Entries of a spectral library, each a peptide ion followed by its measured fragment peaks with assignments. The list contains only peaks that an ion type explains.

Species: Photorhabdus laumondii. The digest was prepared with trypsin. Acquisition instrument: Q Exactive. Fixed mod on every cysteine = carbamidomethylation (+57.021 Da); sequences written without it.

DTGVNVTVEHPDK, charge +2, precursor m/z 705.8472
110.072 8 imm H
129.103 26 y1-H2O
130.087 3 y1-NH3
147.113 9 y1
157.097 7 GV internal
159.076 2 TG internal
186.124 11 VN-CO internal
189.087 22 a2
199.072 16 b2-H2O
213.087 2 PD internal
214.119 13 VN internal
217.082 20 b2
235.119 4 HP internal
256.093 76 b3-H2O
258.145 3 TGV internal
262.140 5 y2
267.108 4 EH internal
271.141 14 GVN internal
274.103 58 b3
297.156 3 NVT-H2O internal
315.167 3 NVT internal
341.183 3 y3-H2O
345.177 34 a4
355.161 4 b4-H2O
359.193 53 y3
366.177 3 VEH internal
370.209 4 GVNV internal
372.188 3 TGVN internal
373.172 22 b4
454.234 2 y8-NH3²⁺
467.225 16 TVEH internal
469.205 5 b5-H2O
470.188 13 b5-NH3
478.242 9 y4-H2O
487.215 15 b5
496.252 27 y4
511.254 3 y9-NH3²⁺
519.766 8 y9²⁺
558.285 3 a6
568.273 4 b6-H2O
586.284 13 b6
589.300 3 y11-NH3²⁺
597.811 11 y11²⁺
607.285 5 y5-H2O
625.295 18 y5
648.334 5 y12²⁺
669.324 3 b7-H2O
670.312 2 b7-NH3
687.331 3 b7
696.840 6 parent-H2O²⁺
697.332 10 parent-NH3²⁺
724.363 22 y6
807.403 5 y7-H2O
825.410 100 y7
906.467 4 y8-H2O
924.478 34 y8
1020.511 6 y9-H2O
1021.497 12 y9-NH3
1024.505 4 a10
1038.522 89 y9
1052.500 6 b10
1137.591 6 y10
1194.613 14 y11
Match confidence: 0.99

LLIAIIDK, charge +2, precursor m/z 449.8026
86.097 100 imm L/I
129.103 3 y1-H2O
130.086 1 y1-NH3
147.113 6 y1
157.134 3 IA-CO internal
185.129 9 IA internal
199.181 59 a2
227.176 25 b2
244.130 1 y2-H2O
262.140 14 y2
298.213 15 LIA internal
336.718 1 y6²⁺
340.260 1 b3
342.203 2 IID internal
375.224 13 y3
383.302 3 a4
411.297 4 b4
413.240 2 AIID internal
488.308 8 y4
559.346 18 y5
672.429 32 y6
785.512 6 y7
Match confidence: 0.99

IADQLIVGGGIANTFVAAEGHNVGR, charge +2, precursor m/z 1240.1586
175.119 6 y1
185.129 6 b2
227.175 3 LI internal
232.140 13 y2
242.150 5 QL internal
244.093 8 DQ internal
300.155 7 b3
315.130 14 ADQ internal
326.243 2 LIV internal
331.208 6 y3
355.234 7 QLI internal
357.177 11 DQL internal
400.219 5 a4
410.202 2 b4-H2O
411.187 3 b4-NH3
428.214 47 b4
445.252 12 y4
454.305 2 QLIV internal
470.261 10 DQLI internal
513.304 17 a5
523.285 6 b5-H2O
524.272 11 b5-NH3
541.298 70 b5
582.311 6 y5
626.391 7 a6
636.373 5 b6-H2O
637.361 5 b6-NH3
639.332 28 y6
654.382 30 b6
725.459 2 a7
735.442 2 b7-H2O
736.429 3 b7-NH3
753.451 15 b7
768.374 14 y7
810.474 4 b8
839.411 19 y8
863.935 4 y18²⁺
867.491 3 b9
910.449 33 y9
913.470 7 y19²⁺
924.514 9 b10
970.014 5 y20²⁺
970.510 8 y20²⁺ 13C
1009.514 15 y10
1026.555 3 y21²⁺
1037.598 5 b11
1082.073 3 y22-NH3²⁺
1090.590 4 y22²⁺
1091.082 6 y22²⁺ 13C
1108.637 3 b12
1148.090 2 y23²⁺
1148.599 5 y23²⁺ 13C
1156.587 13 y11
1231.162 6 parent-H2O²⁺
1231.650 15 parent-NH3²⁺
1257.633 12 y12
1354.650 3 y13-NH3
1371.678 20 y13
1425.695 3 y14-NH3
1442.716 37 y14
1555.800 9 y15
1612.823 16 y16
1652.822 2 y17-NH3
1669.845 26 y17
1708.851 3 y18-H2O
1709.846 7 y18-NH3
1726.866 100 y18
1808.913 5 y19-NH3
1825.934 66 y19
1939.028 21 y20
2052.114 3 y21
Match confidence: 0.99

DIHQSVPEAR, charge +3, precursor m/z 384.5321
84.045 18 imm E-H2O
86.097 38 imm L/I
88.040 9 a1
101.072 9 imm Q
102.056 7 imm E
110.072 40 imm H
112.087 4 imm R-NH3
158.092 4 y1-NH3
159.113 1 SV-CO internal
175.119 23 y1
187.107 1 SV internal
199.108 6 PE-CO internal
201.124 12 a2
227.102 5 PE internal
229.131 3 y2-NH3
236.630 54 y4²⁺
246.157 40 y2
251.151 4 IH internal
266.125 8 HQ internal
282.133 7 b5-H2O²⁺
291.139 4 b5²⁺
298.139 4 PEA internal
335.147 5 HQS-H2O internal
338.183 1 a3
348.168 2 b3-H2O
353.156 5 HQS internal
357.185 4 y3-H2O
366.178 14 b3
375.199 21 y3
379.209 1 IHQ internal
454.239 1 y4-H2O
455.224 6 y4-NH3
466.241 3 a4
472.252 100 y4
476.225 1 b4-H2O
494.237 18 b4
553.274 2 a5
563.258 18 b5-H2O
581.269 27 b5
662.329 4 b6-H2O
Match confidence: 0.99

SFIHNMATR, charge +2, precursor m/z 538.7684
86.097 81 imm L/I
87.056 2 imm N
104.053 9 imm M
110.072 70 imm H
112.087 2 imm R-NH3
120.081 7 imm F
158.093 3 y1-NH3
173.093 1 AT internal
175.119 18 y1
207.113 65 a2
223.156 4 IH-CO internal
233.165 2 FI-CO internal
234.124 3 b4-H2O²⁺
235.108 52 b2
251.150 10 IH internal
252.109 7 HN internal
259.140 3 y2-NH3
261.158 1 FI internal
276.167 4 y2
330.181 3 b3-H2O
347.204 8 y3
348.193 3 b3
356.168 2 y6-H2O²⁺
356.664 4 b6-H2O²⁺
365.177 100 y6²⁺
413.206 2 y7-NH3²⁺
421.719 31 y7²⁺
457.257 5 a4
478.244 17 y4
485.252 7 b4
495.254 7 y8²⁺
529.768 4 parent-H2O²⁺
530.258 5 parent-NH3²⁺
575.262 3 y5-NH3
592.288 66 y5
599.300 4 b5
712.320 4 b6-H2O
729.346 75 y6
842.430 23 y7
Match confidence: 0.99